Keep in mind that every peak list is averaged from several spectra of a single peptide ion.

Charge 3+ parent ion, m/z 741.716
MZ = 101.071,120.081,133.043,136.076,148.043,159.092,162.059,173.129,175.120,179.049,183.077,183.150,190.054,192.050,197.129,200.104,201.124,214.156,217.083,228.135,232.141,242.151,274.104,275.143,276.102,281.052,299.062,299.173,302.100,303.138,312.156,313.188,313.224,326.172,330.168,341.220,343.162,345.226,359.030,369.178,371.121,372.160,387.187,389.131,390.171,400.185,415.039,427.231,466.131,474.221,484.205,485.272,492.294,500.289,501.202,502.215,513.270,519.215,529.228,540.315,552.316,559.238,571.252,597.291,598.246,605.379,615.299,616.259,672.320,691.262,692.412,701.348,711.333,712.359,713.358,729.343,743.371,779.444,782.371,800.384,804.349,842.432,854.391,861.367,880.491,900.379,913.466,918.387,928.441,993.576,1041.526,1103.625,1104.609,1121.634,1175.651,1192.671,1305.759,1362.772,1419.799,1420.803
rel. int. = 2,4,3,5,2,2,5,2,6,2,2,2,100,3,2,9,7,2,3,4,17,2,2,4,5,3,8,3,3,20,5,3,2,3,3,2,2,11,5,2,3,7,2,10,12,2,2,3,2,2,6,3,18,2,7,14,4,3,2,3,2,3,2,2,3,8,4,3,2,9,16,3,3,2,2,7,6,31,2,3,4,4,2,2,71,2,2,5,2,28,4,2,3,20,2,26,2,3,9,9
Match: (ac)-M(ox)ISEGDIGGIAQITSSLFLGR [confident]
Chemical formula: C96H159N25O33S; Calculated mass: 2222.1253 Da; Intensity explained: 77%; Bonds covered: 19 of 20; Protein match: Dual specificity protein phosphatase 14 (DUSP14, O95147); Protein's organism: Homo sapiens; Order not shown by the fragments: G5-D6
Marked peaks: 101.071 (immonium Q), 120.081 (immonium F), 162.059 (a1+), 173.129 (internal-IS-CO), 175.120 (y1+), 190.054 (b1+), 200.104 (internal-AQ), 201.124 (internal-IS), 214.156 (internal-QI-CO), 217.083 (internal-SE), 228.135 (internal-IGG), 232.141 (y2+), 242.151 (internal-QI), 274.104 (internal-SEG), 275.143 (a2+), 299.173 (internal-GGIA), 302.100 (internal-EGD), 303.138 (b2+), 312.156 (internal-ISE-H2O), 313.188 (internal-IAQ), 326.172 (b3-CH4SO+), 330.168 (internal-ISE), 341.220 (internal-IGGI), 343.162 (internal-GDIG), 345.226 (y3+), 372.160 (b3-H2O+), 387.187 (internal-ISEG), 389.131 (internal-SEGD), 390.171 (b3+), 492.294 (y4+), 501.202 (b4-H2O+), 519.215 (b4+), 552.316 (y10-H2O++), 605.379 (y5+), 691.262 (b6+), 692.412 (y6+), 779.444 (y7+), 804.349 (b7+), 854.391 (b9-CH4SO+), 861.367 (b8+), 880.491 (y8+), 900.379 (b9-H2O+), 918.387 (b9+), 993.576 (y9+), 1103.625 (y10-H2O+), 1104.609 (y10-NH3+), 1121.634 (y10+), 1175.651 (y11-NH3+), 1192.671 (y11+), 1305.759 (y12+), 1362.772 (y13+), 1419.799 (y14+), 1420.803 (y14+ iso1)

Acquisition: The sample was taken from Homo sapiens. The data were collected using HCD fragmentation.